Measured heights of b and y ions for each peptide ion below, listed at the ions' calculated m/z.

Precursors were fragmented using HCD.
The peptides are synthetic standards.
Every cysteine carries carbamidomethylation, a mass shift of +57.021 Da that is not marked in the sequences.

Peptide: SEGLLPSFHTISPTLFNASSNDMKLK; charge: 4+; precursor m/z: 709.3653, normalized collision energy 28
147.113 | 18% "y(1)"
217.082 | 78% "b(2)"
260.197 | 9% "y(2)"
274.103 | 50% "b(3)"
387.187 | 21% "b(4)"
461.737 | 10% "y(8)^2+"
497.255 | 11% "y(9)^2+"
500.271 | 16% "b(5)"
554.277 | 18% "y(10)^2+"
627.811 | 16% "y(11)^2+"
684.353 | 8% "y(12)^2+"
684.356 | 8% "b(7)"
734.378 | 9% "b(14)^2+"
748.402 | 14% "y(6)"
779.063 | 100% "y(21)^3+"
783.403 | 18% "y(14)^2+"
816.758 | 22% "y(22)^3+"
826.919 | 20% "y(15)^2+"
835.434 | 21% "y(7)"
854.453 | 21% "y(23)^3+"
873.460 | 51% "y(24)^3+"
883.461 | 11% "y(16)^2+"
921.475 | 12% "b(17)^2+"
922.466 | 48% "y(8)"
933.985 | 14% "y(17)^2+"
968.484 | 13% "b(9)"
993.503 | 33% "y(9)"
1000.510 | 10% "b(19)^2+"
1107.546 | 32% "y(10)"
1168.091 | 13% "y(21)^2+"
1254.615 | 19% "y(11)"

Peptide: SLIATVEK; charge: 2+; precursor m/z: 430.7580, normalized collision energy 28
147.113 | 3% "y(1)"
201.123 | 37% "b(2)"
276.155 | 10% "y(2)"
314.207 | 4% "b(3)"
330.700 | 5% "y(6)^2+"
375.224 | 7% "y(3)"
385.245 | 2% "b(4)"
387.242 | 1% "y(7)^2+"
476.271 | 17% "y(4)"
486.292 | 1% "b(5)"
547.309 | 53% "y(5)"
660.393 | 100% "y(6)"
773.477 | 1% "y(7)"

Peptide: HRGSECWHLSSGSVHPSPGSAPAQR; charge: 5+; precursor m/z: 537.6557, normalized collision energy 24
175.119 | 2% "y(1)"
236.137 | 100% "y(4)^2+"
271.656 | 4% "y(5)^2+"
303.178 | 5% "y(2)"
315.172 | 1% "y(6)^2+"
350.816 | 3% "b(8)^3+"
374.215 | 18% "y(3)"
388.510 | 3% "b(9)^3+"
392.209 | 12% "y(8)^2+"
417.521 | 3% "b(10)^3+"
471.267 | 89% "y(4)"
484.251 | 6% "y(10)^2+"
525.720 | 10% "b(8)^2+"
542.305 | 3% "y(5)"
573.259 | 9% "b(15)^3+"
582.262 | 4% "b(9)^2+"
602.315 | 3% "y(12)^2+"
625.778 | 3% "b(10)^2+"
634.620 | 13% "b(17)^3+"
674.342 | 2% "y(14)^2+"
685.978 | 17% "b(19)^3+"
714.989 | 40% "b(20)^3+"
738.668 | 33% "b(21)^3+"
761.374 | 4% "y(16)^2+"
783.411 | 12% "y(8)"
790.855 | 5% "b(14)^2+"
859.384 | 6% "b(15)^2+"
951.427 | 2% "b(17)^2+"

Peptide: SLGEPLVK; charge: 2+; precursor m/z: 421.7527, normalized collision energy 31
147.113 | 8% "y(1)"
201.123 | 26% "b(2)"
228.663 | 1% "y(4)^2+"
246.181 | 28% "y(2)"
258.145 | 4% "b(3)"
359.265 | 3% "y(3)"
378.237 | 2% "y(7)^2+"
387.187 | 1% "b(4)"
456.318 | 83% "y(4)"
585.361 | 3% "y(5)"
597.324 | 1% "b(6)"
642.382 | 100% "y(6)"
755.466 | 3% "y(7)"

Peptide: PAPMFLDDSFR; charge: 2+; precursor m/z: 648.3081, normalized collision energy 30
169.097 | 27% "b(2)"
175.119 | 5% "y(1)"
266.150 | 3% "b(3)"
322.187 | 4% "y(2)"
397.190 | 1% "b(4)"
409.219 | 15% "y(3)"
524.246 | 17% "y(4)"
544.259 | 1% "b(5)"
564.263 | 100% "y(9)^2+"
599.782 | 10% "y(10)^2+"
639.273 | 25% "y(5)"
752.357 | 39% "y(6)"
899.426 | 89% "y(7)"
1030.466 | 39% "y(8)"
1127.519 | 71% "y(9)"
1198.556 | 8% "y(10)"

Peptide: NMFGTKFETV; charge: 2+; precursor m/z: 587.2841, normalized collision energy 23
118.086 | 8% "y(1)"
219.134 | 18% "y(2)"
246.091 | 44% "b(2)"
348.177 | 1% "y(3)"
393.159 | 26% "b(3)"
450.181 | 2% "b(4)"
464.742 | 3% "y(8)^2+"
478.221 | 2% "b(8)^2+"
495.245 | 1% "y(4)"
528.745 | 5% "b(9)^2+"
530.263 | 4% "y(9)^2+"
551.228 | 2% "b(5)"
623.340 | 6% "y(5)"
679.323 | 1% "b(6)"
724.388 | 6% "y(6)"
781.409 | 55% "y(7)"
826.392 | 2% "b(7)"
928.477 | 100% "y(8)"
955.434 | 16% "b(8)"
1056.482 | 11% "b(9)"
1059.518 | 1% "y(9)"

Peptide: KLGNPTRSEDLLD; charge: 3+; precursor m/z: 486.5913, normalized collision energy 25
134.045 | 23% "y(1)"
242.186 | 1% "b(2)"
247.129 | 8% "y(2)"
413.251 | 1% "b(4)"
492.267 | 1% "b(9)^2+"
549.781 | 31% "b(10)^2+"
606.323 | 100% "b(11)^2+"
662.865 | 37% "b(12)^2+"
1211.638 | 1% "b(11)"

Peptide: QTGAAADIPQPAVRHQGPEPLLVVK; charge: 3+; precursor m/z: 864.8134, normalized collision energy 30
147.113 | 8% "y(1)"
230.114 | 16% "b(2)"
246.181 | 11% "y(2)"
287.135 | 4% "b(3)"
345.250 | 5% "y(3)"
358.172 | 6% "b(4)"
429.209 | 5% "b(5)"
458.334 | 5% "y(4)"
500.246 | 2% "b(6)"
615.273 | 7% "b(7)"
668.471 | 10% "y(6)"
686.907 | 2% "y(12)^2+"
728.357 | 1% "b(8)"
820.486 | 28% "y(15)^2+"
884.515 | 2% "y(16)^2+"
933.041 | 100% "y(17)^2+"
951.587 | 4% "y(9)"
989.583 | 31% "y(18)^2+"
1047.097 | 22% "y(19)^2+"
1082.615 | 21% "y(20)^2+"
1118.134 | 17% "y(21)^2+"
1153.653 | 5% "y(22)^2+"
1182.163 | 16% "y(23)^2+"
1216.705 | 2% "y(11)"
1639.964 | 2% "y(15)"

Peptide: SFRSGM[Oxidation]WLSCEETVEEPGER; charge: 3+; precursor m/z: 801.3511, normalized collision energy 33
175.119 | 15% "y(1)"
434.692 | 18% "b(7)^2+"
458.236 | 95% "y(4)"
587.278 | 47% "y(5)"
682.298 | 27% "b(6)"
716.321 | 100% "y(6)"
815.389 | 41% "y(7)"
868.377 | 42% "b(7)"
916.437 | 64% "y(8)"
981.461 | 54% "b(8)"
1045.480 | 36% "y(9)"
1068.493 | 21% "b(9)"
1174.522 | 17% "y(10)"
1334.553 | 14% "y(11)"
1421.585 | 18% "y(12)"

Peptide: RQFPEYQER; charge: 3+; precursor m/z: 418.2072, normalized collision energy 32
175.119 | 49% "y(1)"
285.167 | 41% "b(2)"
304.162 | 12% "y(2)"
432.235 | 100% "b(3)"
529.288 | 3% "b(4)"
595.283 | 46% "y(4)"
658.331 | 26% "b(5)"
724.326 | 14% "y(5)"
821.379 | 7% "y(6)"
821.394 | 7% "b(6)"

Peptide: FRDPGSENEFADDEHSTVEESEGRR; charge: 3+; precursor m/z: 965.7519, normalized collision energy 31
175.119 | 65% "y(1)"
304.177 | 17% "b(2)"
388.242 | 15% "y(3)"
419.204 | 100% "b(3)"
575.278 | 11% "y(10)^2+"
604.316 | 14% "y(5)"
643.808 | 34% "y(11)^2+"
708.329 | 70% "y(12)^2+"
733.359 | 9% "y(6)"
765.843 | 64% "y(13)^2+"
789.353 | 14% "b(7)"
823.356 | 7% "y(14)^2+"
862.401 | 8% "y(7)"
873.853 | 7% "b(15)^2+"
903.396 | 8% "b(8)"
917.369 | 11% "b(16)^2+"
932.409 | 15% "y(16)^2+"
1032.438 | 16% "b(9)"
1053.952 | 8% "y(18)^2+"
1239.026 | 26% "y(22)^2+"
1296.539 | 8% "y(23)^2+"
1365.571 | 22% "b(12)"
1480.598 | 29% "b(13)"
1609.640 | 9% "b(14)"

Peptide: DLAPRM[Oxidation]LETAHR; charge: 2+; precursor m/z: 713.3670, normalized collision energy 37
175.119 | 100% "y(1)"
229.118 | 41% "b(2)"
300.155 | 6% "b(3)"
312.178 | 6% "y(2)"
383.215 | 10% "y(3)"
484.263 | 23% "y(4)"
613.305 | 12% "y(5)"
655.854 | 8% "y(11)^2+"
726.389 | 13% "y(6)"